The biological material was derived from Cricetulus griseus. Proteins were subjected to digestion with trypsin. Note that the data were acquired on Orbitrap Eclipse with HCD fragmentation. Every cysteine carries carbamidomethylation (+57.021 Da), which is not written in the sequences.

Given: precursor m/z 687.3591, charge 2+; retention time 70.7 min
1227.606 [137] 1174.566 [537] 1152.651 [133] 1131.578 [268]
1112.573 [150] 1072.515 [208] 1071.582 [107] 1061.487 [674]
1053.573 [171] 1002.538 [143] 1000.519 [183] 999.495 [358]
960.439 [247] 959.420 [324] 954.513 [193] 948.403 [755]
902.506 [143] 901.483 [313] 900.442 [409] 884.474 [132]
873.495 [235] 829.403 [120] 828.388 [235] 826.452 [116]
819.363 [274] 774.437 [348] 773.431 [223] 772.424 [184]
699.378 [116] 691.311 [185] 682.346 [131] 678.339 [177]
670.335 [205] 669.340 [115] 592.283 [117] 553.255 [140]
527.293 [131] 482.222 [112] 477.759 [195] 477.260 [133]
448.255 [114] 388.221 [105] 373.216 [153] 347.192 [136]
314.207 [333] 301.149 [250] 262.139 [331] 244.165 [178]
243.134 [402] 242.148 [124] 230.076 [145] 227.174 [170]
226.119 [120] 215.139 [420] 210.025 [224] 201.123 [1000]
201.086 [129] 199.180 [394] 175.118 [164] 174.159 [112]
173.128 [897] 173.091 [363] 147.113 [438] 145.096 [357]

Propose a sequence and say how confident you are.
LEEEVSQLVAEK 0.99

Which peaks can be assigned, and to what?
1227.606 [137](b11) 1174.566 [537](?) 1152.651 [133](?) 1131.578 [268](y10)
1112.573 [150](?) 1072.515 [208](?) 1071.582 [107](?) 1061.487 [674](?)
1053.573 [171](?) 1002.538 [143](y9) 1000.519 [183](?) 999.495 [358](?)
960.439 [247](?) 959.420 [324](?) 954.513 [193](?) 948.403 [755](?)
902.506 [143](?) 901.483 [313](?) 900.442 [409](?) 884.474 [132](?)
873.495 [235](y8) 829.403 [120](?) 828.388 [235](?) 826.452 [116](?)
819.363 [274](?) 774.437 [348](y7) 773.431 [223](?) 772.424 [184](?)
699.378 [116](?) 691.311 [185](?) 682.346 [131](?) 678.339 [177](?)
670.335 [205](?) 669.340 [115](?) 592.283 [117](?) 553.255 [140](?)
527.293 [131](?) 482.222 [112](?) 477.759 [195](?) 477.260 [133](?)
448.255 [114](?) 388.221 [105](?) 373.216 [153](?) 347.192 [136](y3)
314.207 [333](?) 301.149 [250](?) 262.139 [331](?) 244.165 [178](?)
243.134 [402](b2) 242.148 [124](?) 230.076 [145](?) 227.174 [170](?)
226.119 [120](?) 215.139 [420](a2) 210.025 [224](?) 201.123 [1000](?)
201.086 [129](?) 199.180 [394](?) 175.118 [164](?) 174.159 [112](?)
173.128 [897](?) 173.091 [363](?) 147.113 [438](y1) 145.096 [357](?)

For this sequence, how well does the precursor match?
The calculated m/z comes out at 687.3616, for an error of -3.6 ppm.

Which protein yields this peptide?
Inositol 1,4,5-trisphosphate receptor-interacting protein (Itprip, A0A061I7P0), residues 55 to 66; it is shared, with other genes numbering 1.